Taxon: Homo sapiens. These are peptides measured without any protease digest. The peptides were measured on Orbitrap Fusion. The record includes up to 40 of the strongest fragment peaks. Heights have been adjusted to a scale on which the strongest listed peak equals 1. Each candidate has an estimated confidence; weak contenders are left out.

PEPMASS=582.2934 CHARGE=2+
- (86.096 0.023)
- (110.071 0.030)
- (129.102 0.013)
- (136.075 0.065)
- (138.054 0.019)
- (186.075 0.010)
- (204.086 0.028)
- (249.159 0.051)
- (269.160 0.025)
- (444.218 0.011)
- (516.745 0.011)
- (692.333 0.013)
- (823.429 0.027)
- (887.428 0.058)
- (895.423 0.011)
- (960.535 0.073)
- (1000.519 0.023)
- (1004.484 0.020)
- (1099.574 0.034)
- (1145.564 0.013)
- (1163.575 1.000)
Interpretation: YIDKDM(+15.99)IHI (99%)
Elemental formula: C52H82N12O16S | Monoisotopic mass: 1162.5692 Da | Precursor mass error: +2.6 ppm | Bond coverage: 4 of 8 | Species: Homo sapiens
What each peak is: 86.096 = imm L/I, 110.071 = imm H, 136.075 = imm Y, 249.159 = a2, 269.160 = y2, 444.218 = y7(2+), 516.745 = b8(2+), 823.429 = y7-64, 887.428 = y7, 895.423 = b7, 1000.519 = y8, 1163.575 = parent